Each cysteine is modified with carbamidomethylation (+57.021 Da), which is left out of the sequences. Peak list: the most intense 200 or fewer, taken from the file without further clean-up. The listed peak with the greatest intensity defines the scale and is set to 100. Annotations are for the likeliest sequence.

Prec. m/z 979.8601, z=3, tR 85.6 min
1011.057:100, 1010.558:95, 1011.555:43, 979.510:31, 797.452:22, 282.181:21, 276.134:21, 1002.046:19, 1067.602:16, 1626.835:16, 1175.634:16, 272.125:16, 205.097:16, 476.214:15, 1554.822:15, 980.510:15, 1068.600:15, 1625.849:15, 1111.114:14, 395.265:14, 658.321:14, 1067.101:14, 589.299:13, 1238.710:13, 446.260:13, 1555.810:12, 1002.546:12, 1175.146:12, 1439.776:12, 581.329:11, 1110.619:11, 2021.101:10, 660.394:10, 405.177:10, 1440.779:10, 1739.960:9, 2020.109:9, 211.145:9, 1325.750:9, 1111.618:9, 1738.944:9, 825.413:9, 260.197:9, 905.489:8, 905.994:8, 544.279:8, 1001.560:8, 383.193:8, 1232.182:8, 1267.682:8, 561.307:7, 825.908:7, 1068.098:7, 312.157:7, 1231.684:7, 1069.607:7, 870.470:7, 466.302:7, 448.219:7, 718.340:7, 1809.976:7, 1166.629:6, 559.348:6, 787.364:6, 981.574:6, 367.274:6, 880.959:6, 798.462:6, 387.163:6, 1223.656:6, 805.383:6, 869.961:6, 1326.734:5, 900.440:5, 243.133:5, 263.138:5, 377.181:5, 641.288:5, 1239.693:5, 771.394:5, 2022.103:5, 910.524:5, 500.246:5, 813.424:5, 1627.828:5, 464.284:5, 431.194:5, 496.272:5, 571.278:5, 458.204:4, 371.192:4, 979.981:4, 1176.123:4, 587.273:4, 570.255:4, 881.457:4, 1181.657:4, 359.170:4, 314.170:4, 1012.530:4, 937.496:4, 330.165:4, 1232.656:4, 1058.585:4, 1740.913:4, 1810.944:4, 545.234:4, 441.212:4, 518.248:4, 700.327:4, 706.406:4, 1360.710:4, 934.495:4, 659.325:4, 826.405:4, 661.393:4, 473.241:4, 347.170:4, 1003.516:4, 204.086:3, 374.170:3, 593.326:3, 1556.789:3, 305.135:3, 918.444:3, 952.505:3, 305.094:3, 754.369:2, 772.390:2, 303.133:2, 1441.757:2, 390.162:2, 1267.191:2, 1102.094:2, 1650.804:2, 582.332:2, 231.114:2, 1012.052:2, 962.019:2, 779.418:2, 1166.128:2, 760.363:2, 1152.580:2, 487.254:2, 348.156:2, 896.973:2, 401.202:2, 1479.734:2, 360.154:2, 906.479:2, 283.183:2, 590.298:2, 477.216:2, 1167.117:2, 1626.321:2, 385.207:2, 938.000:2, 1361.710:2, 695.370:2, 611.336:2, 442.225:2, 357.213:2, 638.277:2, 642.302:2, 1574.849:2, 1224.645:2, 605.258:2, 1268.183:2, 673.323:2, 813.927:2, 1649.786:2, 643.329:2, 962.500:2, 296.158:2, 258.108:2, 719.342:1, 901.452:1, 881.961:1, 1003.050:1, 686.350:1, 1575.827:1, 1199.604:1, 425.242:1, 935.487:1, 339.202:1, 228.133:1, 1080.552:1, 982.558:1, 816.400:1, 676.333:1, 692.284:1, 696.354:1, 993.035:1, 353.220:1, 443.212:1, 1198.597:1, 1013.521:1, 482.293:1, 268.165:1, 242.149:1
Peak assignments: 260.20 (y2 +IK); 446.26 (y4 +GE); 559.35 (y5 +L); 660.39 (y6 +T); 797.45 (y7 +H); 981.57 (y9 +AI); 1238.71 (y12 +GLS); 1325.75 (y13 +S); 1439.78 (y14 +N); 1554.82 (y15 +D); 1625.85 (y16 +A); 813.42 (y16^2); 1738.94 (y17 +L); 1809.98 (y18 +A); 905.49 (y18^2); 2020.11 (y20 +PL); 1010.56 (y20^2); 1067.10 (y21^2 +I); 1110.62 (y22^2 +S); 1175.15 (y23^2 +E); 1231.68 (y24^2 +L); 1267.19 (y25^2 +A); 205.10 (b2 +GF); 276.13 (b3 +A); 405.18 (b4 +E); 476.21 (b5 +A); 589.30 (b6 +L); 718.34 (b7 +E); 896.97 (y18-17^2); 1001.56 (y20-18^2); 1002.05 (y20-17^2); 1058.59 (y21-17^2); 1102.09 (y22-17^2); 1166.13 (y23-18^2); 1166.63 (y23-17^2); 387.16 (b4-18); 458.20 (b5-18); 700.33 (b7-18); 787.36 (b8-18); 900.44 (b9-18); 377.18 (a4); 448.22 (a5); 561.31 (a6); 211.15 (IP internal); 243.13 (LE internal); 272.13 (AEA internal); 282.18 (PLA internal); 296.16 (EAL-18 internal); 312.16 (LES-18 internal); 314.17 (EAL internal); 330.17 (LES internal); 348.16 (FAE internal); 371.19 (ALAD internal); 385.21 (AEAL internal); 395.27 (IPLA internal); 401.20 (ALES internal); 443.21 (EALE internal); 466.30 (PLALA internal); 581.33 (PLALAD internal); 283.18 (PLA internal M+1); 477.22 (b5 M+1); 582.33 (PLALAD internal M+1); 590.30 (b6 M+1); 661.39 (y6 M+1); 719.34 (b7 M+1); 798.46 (y7 M+1); 813.93 (y16^2 M+1); 905.99 (y18^2 M+1); 1002.55 (y20-17^2 M+1); 1003.05 (y20-17^2 M+2); 1011.06 (y20^2 M+1); 1011.56 (y20^2 M+2); 1012.05 (y20^2 M+3); 1067.60 (y21^2 M+1); 1068.10 (y21^2 M+2); 1068.60 (y21^2 M+3); 1111.11 (y22^2 M+1); 1111.62 (y22^2 M+2); 1232.18 (y24^2 M+1); 1440.78 (y14 M+1); 1739.96 (y17 M+1); 2021.10 (y20 M+1); 2022.10 (y20 M+2)
Potential peptides:
- GFAEALESIPLALADNSGLSAIHTLGEIK (near certain, 99%)
Modified residues: none; Chemical formula: C131H213N33O43; Error: +3.1 ppm; Share of listed intensity explained: 66%; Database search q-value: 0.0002; Protein: T-complex protein 1 subunit epsilon (PSYICH_LOCUS14974, A0A9P0GH00); Position in protein: 451-479; Measured neutral mass: 2936.558 Da; Stretches of unproven order: G1-F2, P10-L11, G18-S20, A21-I22, G26-E27, I28-K29

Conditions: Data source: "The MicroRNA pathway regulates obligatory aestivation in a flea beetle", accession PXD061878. Sample source (organism): Psylliodes chrysocephalus. The sample: material: whole body, adult females (pool of 4). Enzyme: trypsin. Mass spectrometer Q Exactive, fragmentation HCD.